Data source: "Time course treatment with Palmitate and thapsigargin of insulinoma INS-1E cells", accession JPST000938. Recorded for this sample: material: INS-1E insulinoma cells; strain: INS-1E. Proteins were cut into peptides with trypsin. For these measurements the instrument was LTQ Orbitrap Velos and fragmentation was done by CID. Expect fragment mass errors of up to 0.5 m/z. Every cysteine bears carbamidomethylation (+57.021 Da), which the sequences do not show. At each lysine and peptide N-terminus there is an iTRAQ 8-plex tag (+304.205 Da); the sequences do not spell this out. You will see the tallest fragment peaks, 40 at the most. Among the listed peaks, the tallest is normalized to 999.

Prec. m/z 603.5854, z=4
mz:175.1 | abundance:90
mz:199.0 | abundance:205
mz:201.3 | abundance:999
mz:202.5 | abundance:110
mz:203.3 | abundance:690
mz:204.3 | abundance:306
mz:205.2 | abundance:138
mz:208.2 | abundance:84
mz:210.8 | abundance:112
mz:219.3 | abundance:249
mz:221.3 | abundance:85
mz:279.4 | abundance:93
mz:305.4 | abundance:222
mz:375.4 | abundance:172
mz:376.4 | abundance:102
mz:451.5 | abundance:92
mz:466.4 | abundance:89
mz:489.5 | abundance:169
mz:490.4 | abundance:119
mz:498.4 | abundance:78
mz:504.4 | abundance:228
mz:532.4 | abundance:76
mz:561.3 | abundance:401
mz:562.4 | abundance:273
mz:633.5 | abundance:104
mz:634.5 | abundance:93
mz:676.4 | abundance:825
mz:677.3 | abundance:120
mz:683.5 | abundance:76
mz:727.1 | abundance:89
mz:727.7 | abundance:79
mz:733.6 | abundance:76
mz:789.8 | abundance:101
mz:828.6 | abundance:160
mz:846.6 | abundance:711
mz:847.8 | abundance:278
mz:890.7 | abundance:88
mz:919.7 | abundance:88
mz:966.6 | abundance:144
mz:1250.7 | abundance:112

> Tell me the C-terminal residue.
Arginine, R.

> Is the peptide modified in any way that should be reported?
Negative.

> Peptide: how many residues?
It has 17 residues.

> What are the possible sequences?
ALEDSEKALGLDGESIR
Probability: 99%

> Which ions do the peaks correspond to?
y1 at 175.1; y3 at 375.4; b2 at 489.5; y4 at 504.4; y5 at 561.3; y6 at 676.4; y6 isotope at 677.3; b8++ at 727.1; b4 at 733.6; y8 at 846.6

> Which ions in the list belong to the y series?
y1, y3, y4, y5, y6 and y8.

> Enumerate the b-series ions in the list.
b2, b4 and b8.

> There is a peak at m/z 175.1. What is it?
The ion at m/z 175.1 is y1, corresponding to the last residue (R), charge 1+.

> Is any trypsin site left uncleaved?
It contains 1, located after K7.